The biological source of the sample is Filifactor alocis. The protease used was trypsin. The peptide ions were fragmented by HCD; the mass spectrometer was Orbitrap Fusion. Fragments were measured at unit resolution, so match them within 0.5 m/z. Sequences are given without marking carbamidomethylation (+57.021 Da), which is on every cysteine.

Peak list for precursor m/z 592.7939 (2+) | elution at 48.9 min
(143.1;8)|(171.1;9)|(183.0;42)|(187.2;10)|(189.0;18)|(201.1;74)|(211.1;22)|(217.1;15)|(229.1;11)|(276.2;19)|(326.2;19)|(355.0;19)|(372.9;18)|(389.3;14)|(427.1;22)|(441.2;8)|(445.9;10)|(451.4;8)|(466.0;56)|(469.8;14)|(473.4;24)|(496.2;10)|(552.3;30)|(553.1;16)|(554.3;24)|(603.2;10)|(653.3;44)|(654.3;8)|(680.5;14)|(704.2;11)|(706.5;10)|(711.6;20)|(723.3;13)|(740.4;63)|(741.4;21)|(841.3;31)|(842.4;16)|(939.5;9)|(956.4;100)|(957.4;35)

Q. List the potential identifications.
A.
1. EVDTSTYLTR - 0.99

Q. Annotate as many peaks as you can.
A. 201.1 -> a2, 211.1 -> b2-H2O, 229.1 -> b2, 276.2 -> y2, 326.2 -> b3-H2O, 389.3 -> y3, 427.1 -> b4-H2O, 469.8 -> y8-H2O++, 552.3 -> y4, 653.3 -> y5, 654.3 -> y5 M+1, 723.3 -> y6-NH3, 740.4 -> y6, 741.4 -> y6 M+1, 841.3 -> y7, 842.4 -> y7 M+1, 956.4 -> y8, 957.4 -> y8 M+1

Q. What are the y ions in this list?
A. y2, y3, y4, y5, y6, y7 and y8.

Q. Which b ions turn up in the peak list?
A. b2.

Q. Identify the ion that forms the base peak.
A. m/z 956.4 corresponds to y8, i.e. the last 8 residues (DTSTYLTR), charge 1+.

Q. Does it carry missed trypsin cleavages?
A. No.